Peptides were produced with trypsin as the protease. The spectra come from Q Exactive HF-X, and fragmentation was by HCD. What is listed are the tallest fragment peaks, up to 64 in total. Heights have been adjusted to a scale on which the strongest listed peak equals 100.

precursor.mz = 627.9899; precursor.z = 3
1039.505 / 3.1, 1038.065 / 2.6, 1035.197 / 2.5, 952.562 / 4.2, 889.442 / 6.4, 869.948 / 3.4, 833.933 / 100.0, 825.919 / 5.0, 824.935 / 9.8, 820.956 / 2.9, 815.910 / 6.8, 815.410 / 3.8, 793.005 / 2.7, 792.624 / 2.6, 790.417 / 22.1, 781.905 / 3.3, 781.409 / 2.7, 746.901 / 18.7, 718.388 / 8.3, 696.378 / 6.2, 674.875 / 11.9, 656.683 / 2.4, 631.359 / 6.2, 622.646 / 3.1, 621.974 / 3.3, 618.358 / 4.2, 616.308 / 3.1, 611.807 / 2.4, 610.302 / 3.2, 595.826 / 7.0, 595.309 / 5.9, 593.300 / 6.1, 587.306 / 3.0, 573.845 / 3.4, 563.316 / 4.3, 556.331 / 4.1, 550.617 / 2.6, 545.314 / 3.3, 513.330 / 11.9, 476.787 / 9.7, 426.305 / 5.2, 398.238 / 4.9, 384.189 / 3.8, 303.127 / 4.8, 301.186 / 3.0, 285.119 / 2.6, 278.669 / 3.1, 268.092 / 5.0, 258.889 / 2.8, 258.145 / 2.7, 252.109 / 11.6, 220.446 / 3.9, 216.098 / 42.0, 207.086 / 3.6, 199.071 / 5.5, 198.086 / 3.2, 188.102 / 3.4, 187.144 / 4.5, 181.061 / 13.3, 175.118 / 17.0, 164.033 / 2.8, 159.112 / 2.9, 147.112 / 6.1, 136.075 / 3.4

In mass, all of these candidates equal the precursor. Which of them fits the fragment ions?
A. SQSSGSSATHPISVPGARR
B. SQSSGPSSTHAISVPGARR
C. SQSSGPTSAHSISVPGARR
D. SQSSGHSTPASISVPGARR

The answer is SQSSGSSATHPISVPGARR, option A.

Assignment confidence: confident
Identified fragments:
m/z 175.118: y_1
m/z 556.331: y_5
m/z 278.669: y_5^2+
m/z 952.562: y_9
m/z 476.787: y_9^2+
m/z 545.314: y_10^2+
m/z 631.359: y_12^2+
m/z 674.875: y_13^2+
m/z 718.388: y_14^2+
m/z 746.901: y_15^2+
m/z 790.417: y_16^2+
m/z 833.933: y_17^2+
m/z 216.098: b_2
m/z 303.127: b_3
m/z 781.409: y_16-H2O^2+
m/z 781.905: y_16-NH3^2+
m/z 824.935: y_17-H2O^2+
m/z 889.442: y_18-NH3^2+
m/z 198.086: b_2-H2O
m/z 199.071: b_2-NH3
m/z 285.119: b_3-H2O
m/z 188.102: a_2